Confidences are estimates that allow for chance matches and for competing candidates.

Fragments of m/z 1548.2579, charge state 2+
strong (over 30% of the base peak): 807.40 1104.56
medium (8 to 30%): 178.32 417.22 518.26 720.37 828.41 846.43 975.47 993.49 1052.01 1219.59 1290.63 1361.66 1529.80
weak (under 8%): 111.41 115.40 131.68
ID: SIQTSTDLFPSASVQTAAADPSISTTTGGAGR (fairly high, 90%)
Mods: none; Calculated monoisotopic mass: 3094.5055 Da; Error: -1.4 ppm; Explained intensity: 83%; Bonds covered: 9 of 31; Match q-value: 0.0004; Precursor neutral mass: 3094.501 Da
Ions assigned:
417.22 → y5+
720.37 → y8+
807.40 → y9+
1104.56 → y12+
1219.59 → y13+
1290.63 → y14+
1361.66 → y15+
1052.01 → y23++
846.43 → b8+
993.49 → b9+
828.41 → b8-H2O+
975.47 → b9-H2O+

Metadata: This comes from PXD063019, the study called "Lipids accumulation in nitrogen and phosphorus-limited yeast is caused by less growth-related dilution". The study's record names Yarrowia lipolytica and Rhodotorula toruloides. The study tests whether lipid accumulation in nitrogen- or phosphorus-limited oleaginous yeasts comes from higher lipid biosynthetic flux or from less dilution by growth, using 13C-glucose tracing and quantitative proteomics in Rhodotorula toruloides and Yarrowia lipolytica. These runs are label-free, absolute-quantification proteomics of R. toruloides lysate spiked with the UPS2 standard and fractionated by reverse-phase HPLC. The digestion used trypsin. Note that fragmentation was by HCD.